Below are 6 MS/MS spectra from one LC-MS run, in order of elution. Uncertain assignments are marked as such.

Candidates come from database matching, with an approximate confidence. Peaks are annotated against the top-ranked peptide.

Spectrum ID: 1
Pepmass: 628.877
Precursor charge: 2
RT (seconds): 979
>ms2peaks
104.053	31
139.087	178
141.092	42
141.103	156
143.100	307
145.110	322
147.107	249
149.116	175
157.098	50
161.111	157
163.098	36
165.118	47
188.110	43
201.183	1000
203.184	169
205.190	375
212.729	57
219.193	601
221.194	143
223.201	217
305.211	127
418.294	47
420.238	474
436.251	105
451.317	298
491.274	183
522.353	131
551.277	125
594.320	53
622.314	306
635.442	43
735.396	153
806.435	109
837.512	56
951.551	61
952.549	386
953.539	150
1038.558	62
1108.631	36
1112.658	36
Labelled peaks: no ion series assigned
Candidates: not identified

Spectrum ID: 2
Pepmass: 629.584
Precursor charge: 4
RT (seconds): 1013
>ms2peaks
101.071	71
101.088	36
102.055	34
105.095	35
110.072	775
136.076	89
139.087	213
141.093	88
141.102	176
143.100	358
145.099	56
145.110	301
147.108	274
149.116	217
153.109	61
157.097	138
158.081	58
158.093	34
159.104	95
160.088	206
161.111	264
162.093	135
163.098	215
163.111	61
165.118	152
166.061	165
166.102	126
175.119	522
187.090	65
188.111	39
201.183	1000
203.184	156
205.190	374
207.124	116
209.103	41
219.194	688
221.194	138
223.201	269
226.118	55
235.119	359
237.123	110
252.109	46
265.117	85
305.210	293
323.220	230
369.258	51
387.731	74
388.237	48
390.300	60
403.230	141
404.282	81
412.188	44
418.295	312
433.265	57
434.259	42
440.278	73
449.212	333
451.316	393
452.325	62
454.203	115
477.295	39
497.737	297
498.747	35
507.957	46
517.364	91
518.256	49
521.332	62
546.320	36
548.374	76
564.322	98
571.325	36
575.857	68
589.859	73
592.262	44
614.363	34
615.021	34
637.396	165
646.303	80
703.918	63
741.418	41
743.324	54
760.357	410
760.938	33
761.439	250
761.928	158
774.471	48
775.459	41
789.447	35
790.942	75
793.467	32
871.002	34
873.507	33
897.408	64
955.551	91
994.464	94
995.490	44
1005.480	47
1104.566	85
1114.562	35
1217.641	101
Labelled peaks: no ion series assigned
Candidates: unidentified

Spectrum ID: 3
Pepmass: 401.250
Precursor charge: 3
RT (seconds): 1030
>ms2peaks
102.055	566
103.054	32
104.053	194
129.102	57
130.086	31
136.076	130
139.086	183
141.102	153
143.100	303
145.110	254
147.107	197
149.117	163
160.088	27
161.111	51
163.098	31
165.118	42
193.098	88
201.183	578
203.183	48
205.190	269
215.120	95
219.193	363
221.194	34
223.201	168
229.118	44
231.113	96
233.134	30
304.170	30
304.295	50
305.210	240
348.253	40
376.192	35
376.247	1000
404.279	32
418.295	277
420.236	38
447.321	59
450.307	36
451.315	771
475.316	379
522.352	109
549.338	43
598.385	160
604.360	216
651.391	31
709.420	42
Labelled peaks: no ion series assigned
Candidates: no peptide assigned

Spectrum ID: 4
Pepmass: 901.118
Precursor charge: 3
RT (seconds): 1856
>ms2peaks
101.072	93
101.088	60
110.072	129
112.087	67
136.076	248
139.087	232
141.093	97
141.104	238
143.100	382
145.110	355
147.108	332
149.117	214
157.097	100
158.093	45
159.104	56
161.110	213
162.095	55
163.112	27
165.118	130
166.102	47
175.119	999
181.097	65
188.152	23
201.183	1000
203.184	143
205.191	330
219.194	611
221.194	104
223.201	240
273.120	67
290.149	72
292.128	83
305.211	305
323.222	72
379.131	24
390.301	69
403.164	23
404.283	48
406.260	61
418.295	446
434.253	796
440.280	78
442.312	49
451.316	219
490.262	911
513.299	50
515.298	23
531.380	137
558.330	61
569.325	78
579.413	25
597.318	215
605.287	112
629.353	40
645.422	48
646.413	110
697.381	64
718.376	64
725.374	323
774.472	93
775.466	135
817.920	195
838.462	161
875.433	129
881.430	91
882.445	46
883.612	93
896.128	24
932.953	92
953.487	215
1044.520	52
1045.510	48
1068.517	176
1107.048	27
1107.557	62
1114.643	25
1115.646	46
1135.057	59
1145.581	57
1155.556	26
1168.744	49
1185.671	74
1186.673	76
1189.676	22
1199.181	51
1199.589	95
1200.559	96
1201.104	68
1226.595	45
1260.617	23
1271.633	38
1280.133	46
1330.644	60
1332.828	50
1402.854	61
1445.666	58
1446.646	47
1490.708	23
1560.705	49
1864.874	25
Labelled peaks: no ion series assigned
Candidates: no reliable match

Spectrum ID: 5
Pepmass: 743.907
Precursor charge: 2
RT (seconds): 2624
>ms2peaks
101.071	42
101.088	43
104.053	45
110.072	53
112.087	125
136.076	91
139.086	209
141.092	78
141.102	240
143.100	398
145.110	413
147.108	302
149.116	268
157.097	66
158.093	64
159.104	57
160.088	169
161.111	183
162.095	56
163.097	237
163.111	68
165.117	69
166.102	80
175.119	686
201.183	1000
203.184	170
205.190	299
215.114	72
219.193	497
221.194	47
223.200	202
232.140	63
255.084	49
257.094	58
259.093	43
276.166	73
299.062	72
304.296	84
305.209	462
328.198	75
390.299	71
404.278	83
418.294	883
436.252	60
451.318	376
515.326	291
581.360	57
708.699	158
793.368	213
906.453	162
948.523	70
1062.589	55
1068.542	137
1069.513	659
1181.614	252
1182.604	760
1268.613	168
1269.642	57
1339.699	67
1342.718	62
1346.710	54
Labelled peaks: no ion series assigned
Candidates: unknown

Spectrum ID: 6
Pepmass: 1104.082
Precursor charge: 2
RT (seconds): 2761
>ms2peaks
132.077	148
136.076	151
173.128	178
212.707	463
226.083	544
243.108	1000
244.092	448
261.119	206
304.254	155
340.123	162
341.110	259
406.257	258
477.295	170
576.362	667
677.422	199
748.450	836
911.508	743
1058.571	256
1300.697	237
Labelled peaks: no ion series assigned
Candidates: no peptide assigned

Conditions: Species of origin: Acanthochromis polyacanthus. Recorded for this sample: material: whole brain; time: juvenile, 5 weeks old; extract: protein, tryptic peptides, SCX fractionated; mixed channels: control and elevated CO2 (short-term, long-term, inter-generational) for sensitive and tolerant parental phenotypes. The protease used was trypsin. Which instrument? Q Exactive HF.